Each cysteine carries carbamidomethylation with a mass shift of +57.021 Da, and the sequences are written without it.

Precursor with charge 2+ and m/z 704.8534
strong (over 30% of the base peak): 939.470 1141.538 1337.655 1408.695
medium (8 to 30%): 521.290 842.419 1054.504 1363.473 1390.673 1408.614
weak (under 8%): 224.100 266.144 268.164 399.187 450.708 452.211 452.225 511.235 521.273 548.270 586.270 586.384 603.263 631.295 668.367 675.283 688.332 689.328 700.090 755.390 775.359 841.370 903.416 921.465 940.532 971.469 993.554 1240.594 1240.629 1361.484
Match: APVSDPSSFSSLSK
Assignment confidence: 99%
PTMs: none | Precursor error: +2.9 ppm | Intensity explained: 76% | Backbone bonds with an ion: 9 of 13 | Neutral mass: 1407.692 Da | Order not shown by the fragments: S10-K14
Assigned peaks: 521.29 (y5); 668.37 (y6); 755.39 (y7); 842.42 (y8); 939.47 (y9); 1054.50 (y10); 1141.54 (y11); 1240.59 (y12); 1337.66 (y13); 268.16 (b3); 921.47 (y9-H2O); 452.21 (b5-H2O); 1408.70 (prec); 399.19 (int PVSD)

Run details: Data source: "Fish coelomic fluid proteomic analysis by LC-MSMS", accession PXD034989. The protease used was trypsin. Spectra were acquired on timsTOF Pro.